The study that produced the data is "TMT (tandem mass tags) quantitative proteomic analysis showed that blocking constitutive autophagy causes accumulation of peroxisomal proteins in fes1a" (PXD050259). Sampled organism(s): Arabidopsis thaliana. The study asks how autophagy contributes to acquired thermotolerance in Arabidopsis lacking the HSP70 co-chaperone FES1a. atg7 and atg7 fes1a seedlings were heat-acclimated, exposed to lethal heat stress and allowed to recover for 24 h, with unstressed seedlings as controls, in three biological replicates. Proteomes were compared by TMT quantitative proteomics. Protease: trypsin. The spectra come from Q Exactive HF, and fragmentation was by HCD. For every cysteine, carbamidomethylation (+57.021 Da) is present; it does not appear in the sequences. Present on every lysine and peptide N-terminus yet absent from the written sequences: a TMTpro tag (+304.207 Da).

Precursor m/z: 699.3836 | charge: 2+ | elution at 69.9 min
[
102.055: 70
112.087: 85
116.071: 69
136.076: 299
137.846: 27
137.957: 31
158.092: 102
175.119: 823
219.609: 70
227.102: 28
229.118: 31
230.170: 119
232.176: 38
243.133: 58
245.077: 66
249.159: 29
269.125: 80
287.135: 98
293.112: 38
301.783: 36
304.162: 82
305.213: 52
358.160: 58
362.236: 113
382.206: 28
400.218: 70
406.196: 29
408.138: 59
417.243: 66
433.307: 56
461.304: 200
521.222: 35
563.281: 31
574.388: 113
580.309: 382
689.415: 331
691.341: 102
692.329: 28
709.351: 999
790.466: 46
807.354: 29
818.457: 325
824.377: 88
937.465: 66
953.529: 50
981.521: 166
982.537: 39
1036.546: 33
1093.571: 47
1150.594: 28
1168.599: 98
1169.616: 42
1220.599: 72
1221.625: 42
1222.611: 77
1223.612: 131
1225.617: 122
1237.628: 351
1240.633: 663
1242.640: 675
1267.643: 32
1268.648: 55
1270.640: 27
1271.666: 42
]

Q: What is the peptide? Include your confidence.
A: GVIDEYLER
ID confidence: very high, 99%

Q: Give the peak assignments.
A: 175.119 -> y1 +R | 304.162 -> y2 +E | 417.243 -> y3 +L | 580.309 -> y4 +Y | 709.351 -> y5 +E | 824.377 -> y6 +D | 937.465 -> y7 +I | 362.236 -> b1 +G | 461.304 -> b2 +V | 574.388 -> b3 +I | 689.415 -> b4 +D | 818.457 -> b5 +E | 981.521 -> b6 +Y | 158.092 -> y1-NH3 | 287.135 -> y2-NH3 | 400.218 -> y3-NH3 | 563.281 -> y4-NH3 | 691.341 -> y5-H2O | 692.329 -> y5-NH3 | 807.354 -> y6-NH3 | 433.307 -> a2 | 790.466 -> a5 | 953.529 -> a6 | 229.118 -> internal-ID | 243.133 -> internal-LE | 245.077 -> internal-DE | 293.112 -> internal-EY | 358.160 -> internal-IDE | 406.196 -> internal-EYL | 408.138 -> internal-DEY | 521.222 -> internal-IDEY | 102.055 -> imm E | 112.087 -> imm R-NH3 | 136.076 -> imm Y | 305.213 -> tag ion

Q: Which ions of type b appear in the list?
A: b1, b2, b3, b4, b5 and b6.

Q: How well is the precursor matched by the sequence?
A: The m/z should be 699.3834 in theory, so the error is +0.3 ppm.